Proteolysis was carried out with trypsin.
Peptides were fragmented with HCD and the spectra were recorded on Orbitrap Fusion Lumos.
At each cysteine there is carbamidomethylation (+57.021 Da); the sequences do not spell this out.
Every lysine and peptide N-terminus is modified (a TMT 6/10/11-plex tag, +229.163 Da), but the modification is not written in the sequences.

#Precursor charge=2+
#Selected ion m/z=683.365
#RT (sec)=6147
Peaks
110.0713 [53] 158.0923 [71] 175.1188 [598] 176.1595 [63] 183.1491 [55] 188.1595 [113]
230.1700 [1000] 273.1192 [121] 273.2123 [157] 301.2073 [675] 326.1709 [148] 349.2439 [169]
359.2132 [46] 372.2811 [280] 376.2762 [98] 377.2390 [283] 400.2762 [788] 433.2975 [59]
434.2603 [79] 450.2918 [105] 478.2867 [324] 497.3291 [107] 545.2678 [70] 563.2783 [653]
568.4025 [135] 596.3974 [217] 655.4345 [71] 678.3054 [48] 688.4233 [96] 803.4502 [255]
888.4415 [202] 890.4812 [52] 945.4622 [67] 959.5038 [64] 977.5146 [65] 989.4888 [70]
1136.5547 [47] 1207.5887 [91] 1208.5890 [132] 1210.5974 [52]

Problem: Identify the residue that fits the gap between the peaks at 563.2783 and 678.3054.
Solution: Difference 115.0271, in line with aspartate (D) (residue mass 115.0269).

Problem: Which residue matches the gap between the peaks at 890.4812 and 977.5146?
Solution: gap=87.0334; residue=serine (S); residue mass=87.0320

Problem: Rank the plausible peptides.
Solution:
1. FTPLDSSVDR, almost certain

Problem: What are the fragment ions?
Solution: 158.0923 [y1-17], 175.1188 [y1], 230.1700 [whole tag], 273.1192 [y2-17], 326.1709 [internal-PLD], 349.2439 [a1], 377.2390 [b1], 450.2918 [a2], 478.2867 [b2], 545.2678 [y5-18], 563.2783 [y5], 678.3054 [y6], 688.4233 [b4], 803.4502 [b5], 888.4415 [y8], 890.4812 [b6], 959.5038 [b7-18], 977.5146 [b7], 989.4888 [y9]